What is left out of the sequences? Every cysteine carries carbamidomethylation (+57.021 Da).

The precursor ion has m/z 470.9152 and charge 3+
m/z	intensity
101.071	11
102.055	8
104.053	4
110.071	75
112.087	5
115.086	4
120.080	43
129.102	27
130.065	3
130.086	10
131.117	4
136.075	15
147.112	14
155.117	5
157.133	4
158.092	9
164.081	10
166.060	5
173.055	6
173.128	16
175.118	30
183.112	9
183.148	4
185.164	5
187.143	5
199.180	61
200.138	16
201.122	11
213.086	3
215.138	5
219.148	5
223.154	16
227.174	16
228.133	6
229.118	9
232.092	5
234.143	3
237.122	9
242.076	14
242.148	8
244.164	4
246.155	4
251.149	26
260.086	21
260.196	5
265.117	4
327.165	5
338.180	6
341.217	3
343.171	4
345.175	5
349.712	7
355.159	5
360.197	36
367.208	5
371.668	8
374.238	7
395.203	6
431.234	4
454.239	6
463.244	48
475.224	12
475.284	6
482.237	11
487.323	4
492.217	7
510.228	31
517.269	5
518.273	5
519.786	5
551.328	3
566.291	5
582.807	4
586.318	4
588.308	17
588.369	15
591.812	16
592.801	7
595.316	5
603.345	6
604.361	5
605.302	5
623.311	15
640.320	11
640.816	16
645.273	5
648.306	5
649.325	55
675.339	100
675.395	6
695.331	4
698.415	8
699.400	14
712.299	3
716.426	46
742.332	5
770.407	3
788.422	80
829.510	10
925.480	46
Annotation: y1 +R 175.118, y2 +A 246.155, y3 +N 360.197, y4 +D 475.224, y5 +I 588.308, y6 +S 675.339, y7 +L 788.422, y8 +H 925.480, y8 2+ 463.244, y9 2+ +I 519.786, y11 2+ +GS 591.812, y12 2+ +N[+0.9840] 649.325, b2 +LN[+0.9840] 229.118, b6 623.311, y1-NH3 158.092, y3-NH3 343.171, y7-H2O 770.407, y8-H2O 2+ 454.239, y11-H2O 2+ 582.807, y12-H2O 2+ 640.320, y12-NH3 2+ 640.816, b4-H2O 355.159, b6-H2O 605.302, b10-H2O 2+ 517.269, a2 201.122, a6 595.316, internal-N[+0.9840]G 173.055, internal-IH-CO 223.154, internal-N[+0.9840]GS-H2O 242.076, internal-IH 251.149, internal-N[+0.9840]GS 260.086, internal-SIH 338.180, internal-GSIH 395.203, Imm-H 110.071, Imm-R-NH3 112.087
First choice: LN[+0.9840]GSIHLSIDNAR
Confidence in the match: very high, 99%
Precursor mass error: -1.8 ppm
Explained intensity: 54%
Cleavages seen: 11 of 12
From protein: Keratin, type I cytoskeletal 13-like (LOC115575999, A0A671WD09)
Position in protein: 153-165
Taxon: Sparus aurata
Precursor neutral mass: 1409.724 Da
Order taken from the database: G3-S4

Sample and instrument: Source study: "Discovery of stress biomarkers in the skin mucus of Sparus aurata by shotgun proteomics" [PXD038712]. Sample origin: Sparus aurata. Experimental condition: material: skin mucus; treatment: hypoxia. Enzyme: trypsin. Acquisition was done on Q Exactive.